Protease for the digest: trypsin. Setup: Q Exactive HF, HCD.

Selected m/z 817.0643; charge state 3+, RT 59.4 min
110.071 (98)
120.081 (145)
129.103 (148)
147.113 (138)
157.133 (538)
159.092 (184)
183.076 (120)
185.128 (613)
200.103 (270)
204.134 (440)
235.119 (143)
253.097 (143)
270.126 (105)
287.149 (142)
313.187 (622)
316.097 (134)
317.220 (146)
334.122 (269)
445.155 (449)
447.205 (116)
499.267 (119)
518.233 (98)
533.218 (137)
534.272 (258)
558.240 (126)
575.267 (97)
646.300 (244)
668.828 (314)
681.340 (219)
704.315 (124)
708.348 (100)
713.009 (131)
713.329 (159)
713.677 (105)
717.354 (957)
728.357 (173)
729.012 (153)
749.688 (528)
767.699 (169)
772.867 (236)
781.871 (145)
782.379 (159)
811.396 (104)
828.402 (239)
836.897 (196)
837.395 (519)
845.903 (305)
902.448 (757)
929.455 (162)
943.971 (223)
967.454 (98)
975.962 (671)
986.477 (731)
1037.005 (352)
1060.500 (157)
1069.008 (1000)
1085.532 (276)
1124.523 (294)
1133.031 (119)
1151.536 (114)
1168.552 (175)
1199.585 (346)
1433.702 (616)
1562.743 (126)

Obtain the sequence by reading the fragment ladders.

With a charge of 3+, the precursor at m/z 817.0643 amounts to 2448.171 Da as a neutral molecule.

Stepping through the y ions from the C-terminus, beginning from water plus a proton (19.018):
y1 147.113: +128.095 = K
y2 204.134: +57.021 = G
y3 317.220: +113.086 = L/I
y5 534.272: +217.052 = a gap that fits C(+57.02) + G (order open)
y6 681.340: +147.068 = F
y7 828.402: +147.062 = F
y8 929.455: +101.053 = T
y9 986.477: +57.022 = G
y10 1085.532: +99.055 = V
y11 1199.585: +114.053 = N
y13 1433.702: +234.117 = a gap that fits A + Y, or F + S, or H + P (order open)
y14 1562.743: +129.041 = E
Difference between MH+ and the last y ion: 886.44 = a gap of unknown composition

b-ion series, N-terminus onward, starting at 1.007 (a proton):
b2 185.128: +184.121 = a gap that fits A + L/I (order open)
b3 313.187: +128.059 = Q
b4 499.267: +186.080 = W
b5 646.300: +147.033 = M(+15.99)

Given the precursor mass, the b ion at 646.300 and the y ion at 1562.743 break bonds that are 241.14 apart: a gap that fits L/I + Q (order open)

Reading, N- to C-terminus: <gap 184.121>QWM(ox)<gap 241.14>E<gap 234.117>NVGTFF<gap 217.052>LGK (unresolved stretches are given as masses). L is written for L/I.

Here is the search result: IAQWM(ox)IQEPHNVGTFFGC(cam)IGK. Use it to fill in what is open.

Gap 184.121 -> IA (184.121)
Gap 241.14 -> IQ (241.143)
Gap 234.117 -> PH (234.112)
Gap 217.052 -> GC(cam) (217.052)
Total: 2448.172 Da calculated, 2448.171 Da from the precursor.

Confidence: almost certain
Identified fragments: y18++ = 1069.008 | y13++ = 717.354 | y16++ = 902.448 | y9 = 986.477 | y17++ = 975.962 | b3 = 313.187 | y13 = 1433.702 | b2 = 185.128 | a2 = 157.133 | y15-NH3++ = 837.395 | y2 = 204.134 | y18-CH4SO++ = 1037.005 | y11 = 1199.585 | y12++ = 668.828 | y15++ = 845.903 | y19-NH3++ = 1124.523 | y10 = 1085.532 | int AQ = 200.103 | int WM(ox) = 334.122 | y5 = 534.272 | b5 = 646.300 | y7 = 828.402 | y14-H2O++ = 772.867 | y17-CH4SO++ = 943.971 | y6 = 681.340 | y15-H2O++ = 836.897 | immonium W = 159.092 | y20++ = 1168.552 | y8 = 929.455 | y14++ isotope = 782.379 | y18-NH3++ = 1060.500 | y1-H2O = 129.103 | y3 = 317.220 | immonium F = 120.081 | y14++ = 781.871 | int PH = 235.119 | y1 = 147.113 | int AQWM(ox) = 533.218 | y18+++ = 713.009 | y14 = 1562.743 | y19++ = 1133.031 | b4 = 499.267 | int WM(ox)I = 447.205 | b14++ = 811.396 | y13-H2O++ = 708.348 | immonium H = 110.071 | y17-NH3++ = 967.454 | int QWM(ox)I = 575.267